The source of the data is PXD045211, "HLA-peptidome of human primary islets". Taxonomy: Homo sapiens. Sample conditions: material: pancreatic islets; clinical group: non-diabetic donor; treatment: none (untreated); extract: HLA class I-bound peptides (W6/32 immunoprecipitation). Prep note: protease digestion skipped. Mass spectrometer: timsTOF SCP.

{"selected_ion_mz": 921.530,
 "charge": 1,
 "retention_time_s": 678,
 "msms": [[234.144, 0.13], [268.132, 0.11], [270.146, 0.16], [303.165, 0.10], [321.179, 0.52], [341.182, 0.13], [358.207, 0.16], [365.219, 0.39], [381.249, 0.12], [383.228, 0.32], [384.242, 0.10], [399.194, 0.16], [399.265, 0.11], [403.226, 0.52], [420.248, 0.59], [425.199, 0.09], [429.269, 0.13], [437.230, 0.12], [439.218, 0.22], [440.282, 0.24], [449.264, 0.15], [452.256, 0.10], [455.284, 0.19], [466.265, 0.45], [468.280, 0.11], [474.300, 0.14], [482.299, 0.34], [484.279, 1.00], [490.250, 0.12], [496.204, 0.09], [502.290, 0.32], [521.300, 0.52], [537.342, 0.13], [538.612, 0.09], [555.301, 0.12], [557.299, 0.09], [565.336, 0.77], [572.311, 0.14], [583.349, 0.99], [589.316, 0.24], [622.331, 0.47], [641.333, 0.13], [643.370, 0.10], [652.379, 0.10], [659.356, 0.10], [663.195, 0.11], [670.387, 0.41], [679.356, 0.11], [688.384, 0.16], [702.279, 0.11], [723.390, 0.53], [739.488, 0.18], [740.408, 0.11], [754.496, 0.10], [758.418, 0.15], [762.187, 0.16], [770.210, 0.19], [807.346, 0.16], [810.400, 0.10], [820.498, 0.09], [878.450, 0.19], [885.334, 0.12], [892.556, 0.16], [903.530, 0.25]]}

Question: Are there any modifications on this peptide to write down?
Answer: None to report.

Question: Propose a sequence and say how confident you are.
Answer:
* VVTTTVSSK - very strong, 99%

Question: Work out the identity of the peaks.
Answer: y2 at 234.144, y3-H2O at 303.165, y3 at 321.179, b4-H2O at 383.228, y4-NH3 at 403.226, y4 at 420.248, a5 at 474.300, b5-H2O at 484.279, b5 at 502.290, y5 at 521.300, b6-H2O at 583.349, y6 at 622.331, b7-H2O at 670.387, b7 at 688.384, y7 at 723.390, parent-H2O at 903.530

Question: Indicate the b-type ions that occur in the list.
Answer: b5 and b7.